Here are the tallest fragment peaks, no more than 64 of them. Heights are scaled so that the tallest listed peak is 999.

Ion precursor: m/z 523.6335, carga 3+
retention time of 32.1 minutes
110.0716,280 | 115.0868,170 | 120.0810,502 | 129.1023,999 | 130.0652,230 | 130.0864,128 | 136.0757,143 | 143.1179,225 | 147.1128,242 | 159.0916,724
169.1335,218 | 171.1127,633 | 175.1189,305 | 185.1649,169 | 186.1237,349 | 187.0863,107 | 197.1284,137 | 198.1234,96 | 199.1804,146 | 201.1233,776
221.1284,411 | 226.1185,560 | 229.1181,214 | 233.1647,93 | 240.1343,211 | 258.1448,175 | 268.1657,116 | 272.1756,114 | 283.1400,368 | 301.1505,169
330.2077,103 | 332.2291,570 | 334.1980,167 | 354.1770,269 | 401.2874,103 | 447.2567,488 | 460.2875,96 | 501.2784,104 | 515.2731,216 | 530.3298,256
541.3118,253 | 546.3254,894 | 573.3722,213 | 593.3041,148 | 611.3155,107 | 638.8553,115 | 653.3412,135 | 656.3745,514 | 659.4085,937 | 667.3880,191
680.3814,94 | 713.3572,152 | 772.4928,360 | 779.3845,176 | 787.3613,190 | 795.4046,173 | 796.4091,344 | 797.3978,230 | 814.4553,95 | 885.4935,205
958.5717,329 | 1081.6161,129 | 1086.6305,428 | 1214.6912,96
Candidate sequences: {"IGSPQGAWIIVDGKK": 0.99}
Molecular formula: C72H117N19O20 | Mass error: +4.1 ppm | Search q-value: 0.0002 | Protein: 8-amino-7-oxononanoate synthase (COPRO5265_1289, B5Y9Z4) | Species: Coprothermobacter proteolyticus | Observed mass: 1567.879 Da
Peaks accounted for: 129.1023 y1-H2O, 130.0864 y1-NH3, 143.1179 a2, 147.1128 y1, 159.0916 W immonium, 171.1127 b2, 186.1237 internal GK, 198.1234 internal PQ-CO, 226.1185 internal PQ, 240.1343 b3-H2O, 258.1448 b3, 283.1400 internal PQG, 301.1505 internal DGK, 330.2077 y6++, 332.2291 y3, 354.1770 internal PQGA, 447.2567 y4, 546.3254 y5, 593.3041 b7-H2O, 611.3155 b7, 653.3412 internal PQGAWI, 656.3745 y12++, 659.4085 y6, 772.4928 y7, 779.3845 b8-H2O, 797.3978 b8, 958.5717 y8, 1086.6305 y10, 1214.6912 y11

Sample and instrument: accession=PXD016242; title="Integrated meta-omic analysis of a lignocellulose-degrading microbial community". Protein cleavage by trypsin. Which instrument and fragmentation? Q Exactive and HCD.